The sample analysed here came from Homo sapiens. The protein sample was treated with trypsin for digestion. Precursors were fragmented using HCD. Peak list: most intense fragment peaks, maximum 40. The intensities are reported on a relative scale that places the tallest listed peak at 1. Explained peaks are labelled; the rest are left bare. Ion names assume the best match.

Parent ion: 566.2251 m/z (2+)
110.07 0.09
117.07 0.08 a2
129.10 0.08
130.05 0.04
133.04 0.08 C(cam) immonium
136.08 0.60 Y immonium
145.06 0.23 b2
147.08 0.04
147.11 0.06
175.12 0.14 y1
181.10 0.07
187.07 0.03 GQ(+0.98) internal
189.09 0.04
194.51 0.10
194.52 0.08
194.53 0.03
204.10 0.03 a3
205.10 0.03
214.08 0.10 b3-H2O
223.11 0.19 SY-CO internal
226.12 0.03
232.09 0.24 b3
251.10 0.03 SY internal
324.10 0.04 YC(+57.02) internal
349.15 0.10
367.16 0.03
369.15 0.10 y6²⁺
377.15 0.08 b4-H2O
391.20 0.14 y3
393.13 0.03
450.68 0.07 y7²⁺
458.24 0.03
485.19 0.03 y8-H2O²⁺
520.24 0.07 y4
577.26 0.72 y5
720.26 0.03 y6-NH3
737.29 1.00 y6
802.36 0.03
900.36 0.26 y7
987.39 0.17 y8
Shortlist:
- SGSYC(+57.02)GQ(+0.98)SER | 99%
Calculated monoisotopic mass: 1130.4299 Da
Cleavages seen: 7 of 9
From protein: Repetin (RPTN, Q6XPR3)
Position in protein: 267-276
Residues the ladder does not order: S1-G2, S8-E9